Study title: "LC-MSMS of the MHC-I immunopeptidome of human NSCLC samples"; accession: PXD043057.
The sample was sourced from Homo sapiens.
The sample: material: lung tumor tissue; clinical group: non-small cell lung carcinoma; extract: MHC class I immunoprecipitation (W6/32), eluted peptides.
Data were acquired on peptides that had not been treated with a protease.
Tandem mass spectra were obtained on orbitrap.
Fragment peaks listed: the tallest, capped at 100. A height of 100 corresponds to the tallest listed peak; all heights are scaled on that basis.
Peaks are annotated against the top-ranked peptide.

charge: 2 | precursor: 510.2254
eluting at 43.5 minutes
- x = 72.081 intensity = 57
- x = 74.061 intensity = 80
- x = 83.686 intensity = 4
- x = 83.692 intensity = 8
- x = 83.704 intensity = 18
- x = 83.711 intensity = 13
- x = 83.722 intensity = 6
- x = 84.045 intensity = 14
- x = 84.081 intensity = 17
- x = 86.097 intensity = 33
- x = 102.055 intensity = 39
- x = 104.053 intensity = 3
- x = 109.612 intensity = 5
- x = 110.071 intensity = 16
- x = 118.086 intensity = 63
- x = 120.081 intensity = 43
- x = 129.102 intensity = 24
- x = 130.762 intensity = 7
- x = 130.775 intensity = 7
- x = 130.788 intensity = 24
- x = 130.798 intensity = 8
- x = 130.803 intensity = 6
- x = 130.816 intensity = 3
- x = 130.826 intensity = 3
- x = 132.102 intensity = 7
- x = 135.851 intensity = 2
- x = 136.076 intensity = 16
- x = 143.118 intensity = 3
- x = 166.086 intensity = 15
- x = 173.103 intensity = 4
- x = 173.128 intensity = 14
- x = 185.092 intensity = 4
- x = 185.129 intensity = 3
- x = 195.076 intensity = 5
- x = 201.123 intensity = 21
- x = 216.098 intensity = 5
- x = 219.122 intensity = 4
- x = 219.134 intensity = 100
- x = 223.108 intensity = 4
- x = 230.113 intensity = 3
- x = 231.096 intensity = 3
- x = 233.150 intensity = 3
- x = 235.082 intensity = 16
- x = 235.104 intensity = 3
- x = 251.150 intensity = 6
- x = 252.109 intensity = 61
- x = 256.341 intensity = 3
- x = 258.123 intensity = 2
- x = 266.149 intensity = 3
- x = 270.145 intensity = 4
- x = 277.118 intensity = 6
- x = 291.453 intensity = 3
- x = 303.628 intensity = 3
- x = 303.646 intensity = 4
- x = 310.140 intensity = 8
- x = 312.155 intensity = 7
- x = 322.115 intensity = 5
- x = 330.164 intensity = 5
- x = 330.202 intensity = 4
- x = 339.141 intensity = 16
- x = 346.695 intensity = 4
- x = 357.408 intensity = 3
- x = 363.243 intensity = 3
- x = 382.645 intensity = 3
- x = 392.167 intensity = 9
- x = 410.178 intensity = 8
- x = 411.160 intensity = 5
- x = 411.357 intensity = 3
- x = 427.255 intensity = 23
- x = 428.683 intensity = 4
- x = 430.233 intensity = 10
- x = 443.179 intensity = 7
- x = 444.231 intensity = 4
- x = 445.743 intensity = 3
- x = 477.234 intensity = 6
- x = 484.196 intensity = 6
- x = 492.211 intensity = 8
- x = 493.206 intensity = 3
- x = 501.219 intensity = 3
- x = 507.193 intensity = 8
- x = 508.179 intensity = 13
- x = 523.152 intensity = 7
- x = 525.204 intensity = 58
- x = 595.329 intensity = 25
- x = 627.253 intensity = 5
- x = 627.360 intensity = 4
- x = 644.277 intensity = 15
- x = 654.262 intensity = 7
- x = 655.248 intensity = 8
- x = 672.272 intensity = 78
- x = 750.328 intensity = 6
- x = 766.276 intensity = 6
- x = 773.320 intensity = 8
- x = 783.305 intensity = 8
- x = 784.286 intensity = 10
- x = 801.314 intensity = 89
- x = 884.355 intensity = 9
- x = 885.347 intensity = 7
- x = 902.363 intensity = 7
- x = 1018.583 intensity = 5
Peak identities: 118.09: y1 +V, 219.13: y2 +T, 252.11: b2 +NH, 339.14: b3 +S, 410.18: b4 +A, 525.20: b5 +D, 672.27: b6 +F, 801.31: b7 +E, 902.36: b8 +T, 201.12: y2-H2O, 330.16: y3-H2O, 477.23: y4-H2O, 750.33: y7-H2O, 235.08: b2-NH3, 322.12: b3-NH3, 392.17: b4-H2O, 507.19: b5-H2O, 508.18: b5-NH3, 654.26: b6-H2O, 655.25: b6-NH3, 783.31: b7-H2O, 784.29: b7-NH3, 884.36: b8-H2O, 644.28: a6, 773.32: a7, 501.22: precursor-H2O^2, 231.10: internal ET, 277.12: internal FE, 411.16: internal HSAD, 72.08: immonium V, 74.06: immonium T, 84.05: immonium E-H2O, 102.06: immonium E, 110.07: immonium H, 120.08: immonium F
Proposed peptide: NHSADFETV (secure, 99%)
Mods: none; Calculated monoisotopic mass: 1018.4356 Da; Bond coverage: 7 of 8; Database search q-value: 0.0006; Residues whose order the peaks leave open: N1-H2